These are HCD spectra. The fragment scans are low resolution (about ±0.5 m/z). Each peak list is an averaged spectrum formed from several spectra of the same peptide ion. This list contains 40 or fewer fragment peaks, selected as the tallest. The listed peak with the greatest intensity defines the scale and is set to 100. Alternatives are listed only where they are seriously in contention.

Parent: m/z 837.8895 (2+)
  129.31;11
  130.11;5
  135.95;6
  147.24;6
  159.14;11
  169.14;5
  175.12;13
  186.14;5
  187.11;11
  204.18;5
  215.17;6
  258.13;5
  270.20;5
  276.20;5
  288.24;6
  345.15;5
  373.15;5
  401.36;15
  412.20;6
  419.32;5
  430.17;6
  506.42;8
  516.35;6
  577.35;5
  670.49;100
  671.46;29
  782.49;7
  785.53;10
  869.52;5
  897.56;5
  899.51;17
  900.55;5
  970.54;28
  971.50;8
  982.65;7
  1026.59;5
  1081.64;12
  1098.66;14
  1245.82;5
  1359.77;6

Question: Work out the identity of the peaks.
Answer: 175.12 = y1 +R, 401.36 = y3 +LL, 516.35 = y4 +D, 670.49 = y6 +PG, 785.53 = y7 +D, 899.51 = y8 +N, 970.54 = y9 +A, 1098.66 = y10 +Q, 1359.77 = y13 +GGF, 187.11 = b2 +DA, 373.15 = b4 +EG, 430.17 = b5 +G, 577.35 = b6 +F, 270.20 = y2-H2O, 1081.64 = y10-NH3, 169.14 = b2-H2O, 412.20 = b5-H2O, 159.14 = a2, 345.15 = a4, 671.46 = y6 13C, 900.55 = y8 13C, 971.50 = y9 13C

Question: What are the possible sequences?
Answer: {"DAEGGFQANDPGDLLR": "confident, 99%"}

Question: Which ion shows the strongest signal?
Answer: m/z 670.49, ion y6, the last 6 residues (PGDLLR), charge 1+.

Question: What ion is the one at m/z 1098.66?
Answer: m/z 1098.66 corresponds to y10, i.e. the last 10 residues (QANDPGDLLR), charge 1+.

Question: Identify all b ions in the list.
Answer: b2, b4, b5 and b6.

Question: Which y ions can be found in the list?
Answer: y1, y3, y4, y6, y7, y8, y9, y10 and y13.